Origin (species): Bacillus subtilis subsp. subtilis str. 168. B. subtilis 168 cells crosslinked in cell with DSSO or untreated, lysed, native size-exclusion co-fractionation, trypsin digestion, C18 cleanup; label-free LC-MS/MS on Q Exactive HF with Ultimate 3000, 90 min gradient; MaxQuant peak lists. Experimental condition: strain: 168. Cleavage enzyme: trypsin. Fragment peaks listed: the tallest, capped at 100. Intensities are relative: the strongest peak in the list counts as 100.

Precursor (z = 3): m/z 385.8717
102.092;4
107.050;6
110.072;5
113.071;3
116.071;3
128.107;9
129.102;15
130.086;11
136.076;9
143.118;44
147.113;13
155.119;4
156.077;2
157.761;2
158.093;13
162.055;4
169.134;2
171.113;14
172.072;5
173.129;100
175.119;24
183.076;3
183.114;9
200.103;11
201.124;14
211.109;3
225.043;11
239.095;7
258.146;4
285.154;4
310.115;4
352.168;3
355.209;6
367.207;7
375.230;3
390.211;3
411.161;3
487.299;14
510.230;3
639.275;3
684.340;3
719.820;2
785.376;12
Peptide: SLGLTGHDVEK 0.99
Matched intensity: 59% | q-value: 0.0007 | Source protein: Arginine decarboxylase (speA, P21885) | Location: 331-341 | Observed mass: 1154.593 Da
Peak labels:
a2	173.129
int. LG-CO	143.118
y1-H2O	129.102
int. LG	171.113
b2	201.124
y1	147.113
y7	785.376
y1-NH3	130.086
b2-H2O	183.114
immonium H	110.072
b3	258.146
int. GHD	310.115
y6	684.340
y3	375.230